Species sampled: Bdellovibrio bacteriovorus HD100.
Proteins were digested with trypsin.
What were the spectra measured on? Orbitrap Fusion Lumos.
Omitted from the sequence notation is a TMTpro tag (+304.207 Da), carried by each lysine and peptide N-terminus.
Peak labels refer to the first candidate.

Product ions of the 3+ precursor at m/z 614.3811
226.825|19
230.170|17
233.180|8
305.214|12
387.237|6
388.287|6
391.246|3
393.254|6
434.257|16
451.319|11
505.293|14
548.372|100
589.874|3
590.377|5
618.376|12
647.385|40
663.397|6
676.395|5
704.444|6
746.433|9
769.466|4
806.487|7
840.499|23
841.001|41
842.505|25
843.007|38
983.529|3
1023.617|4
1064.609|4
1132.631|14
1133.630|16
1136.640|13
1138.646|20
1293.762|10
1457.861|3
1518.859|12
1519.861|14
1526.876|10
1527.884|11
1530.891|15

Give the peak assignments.
305.214 → tag ion
434.257 → b(1)+
451.319 → y(1)+
505.293 → b(2)+
548.372 → y(2)+
589.874 → b(5)++
590.377 → a(3)+
618.376 → b(3)+
647.385 → b(6)++
663.397 → y(3)+
676.395 → int QKD
704.444 → y(7)++
746.433 → b(4)+
1293.762 → b(6)+

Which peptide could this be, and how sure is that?
EAIQKDPK (confidence 99%)

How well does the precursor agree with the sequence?
From the calculated m/z, 614.3819, an error of -1.4 ppm follows.

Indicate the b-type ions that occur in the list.
b1, b2, b3, b4, b5 and b6.

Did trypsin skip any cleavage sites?
The enzyme failed to cut after K5, giving a count of 1.

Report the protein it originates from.
Probable O-linked GlcNAc transferase (Bd3840, Q6MGT2), residues 301 to 308.